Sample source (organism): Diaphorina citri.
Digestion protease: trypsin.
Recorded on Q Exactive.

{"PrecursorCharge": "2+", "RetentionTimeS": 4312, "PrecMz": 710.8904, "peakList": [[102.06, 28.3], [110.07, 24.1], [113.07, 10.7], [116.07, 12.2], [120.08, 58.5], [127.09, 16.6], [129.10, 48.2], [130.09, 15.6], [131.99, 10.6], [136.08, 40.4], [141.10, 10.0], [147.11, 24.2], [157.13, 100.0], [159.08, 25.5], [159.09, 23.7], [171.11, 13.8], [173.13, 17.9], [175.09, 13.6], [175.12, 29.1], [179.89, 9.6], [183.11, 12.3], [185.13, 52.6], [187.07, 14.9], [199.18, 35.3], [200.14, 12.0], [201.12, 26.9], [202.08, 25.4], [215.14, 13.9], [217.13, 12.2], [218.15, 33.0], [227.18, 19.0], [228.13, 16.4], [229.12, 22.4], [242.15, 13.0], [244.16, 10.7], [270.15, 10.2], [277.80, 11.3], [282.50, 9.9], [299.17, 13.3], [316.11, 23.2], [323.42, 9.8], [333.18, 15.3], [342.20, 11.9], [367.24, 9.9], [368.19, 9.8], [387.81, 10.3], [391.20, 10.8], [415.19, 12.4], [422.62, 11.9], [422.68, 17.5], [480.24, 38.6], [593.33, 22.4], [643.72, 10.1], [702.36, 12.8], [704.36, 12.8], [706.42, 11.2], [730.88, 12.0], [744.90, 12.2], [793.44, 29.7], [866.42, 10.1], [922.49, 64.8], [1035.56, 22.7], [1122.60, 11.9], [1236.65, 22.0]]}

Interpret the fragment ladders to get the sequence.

The precursor appears at m/z 710.8904 with charge 2+; its neutral mass is 1419.766 Da.

y ions read from the C-terminal end; the starting point is water plus a proton (19.018):
y1 147.11: +128.09 = K
y2 218.15: +71.04 = A
y3 333.18: +115.03 = D
y4 480.24: +147.06 = F
y5 593.33: +113.09 = L/I
y6 706.42: +113.09 = L/I
y7 793.44: +87.02 = S
y8 922.49: +129.05 = E
y9 1035.56: +113.07 = L/I
y10 1122.60: +87.04 = S
y11 1236.65: +114.05 = N
From: last y ion; to: whole peptide (MH+); difference: 184.12 = a gap (could be A + L/I, in either order)

Take a proton (1.007) as the start and read the b series from the N-terminus:
b2 185.13: +184.12 = a gap (could be A + L/I, in either order)
b3 299.17: +114.04 = N

Together the steps give [184.12]NSLESLLFDAK, with each open stretch written as its mass. L is written for L/I.

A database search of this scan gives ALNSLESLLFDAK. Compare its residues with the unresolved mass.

184.12: AL, 184.121 by calculation
Whole peptide: calculated 1419.761 Da, measured 1419.766.

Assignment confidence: 0.99
Matched peaks: 102.06 immonium E, 120.08 immonium F, 129.10 y_1-H2O+, 130.09 y_1-NH3+, 147.11 y_1+, 157.13 a_2+, 159.08 int DA-CO, 185.13 b_2+, 187.07 int DA, 199.18 int LL-CO, 200.14 y_2-H2O+, 201.12 y_2-NH3+, 202.08 int NS, 218.15 y_2+, 227.18 int LL, 228.13 int LN, 299.17 b_3+, 333.18 y_3+, 368.19 b_4-H2O+, 480.24 y_4+, 593.33 y_5+, 706.42 y_6+, 793.44 y_7+, 922.49 y_8+, 1035.56 y_9+, 1122.60 y_10+, 1236.65 y_11+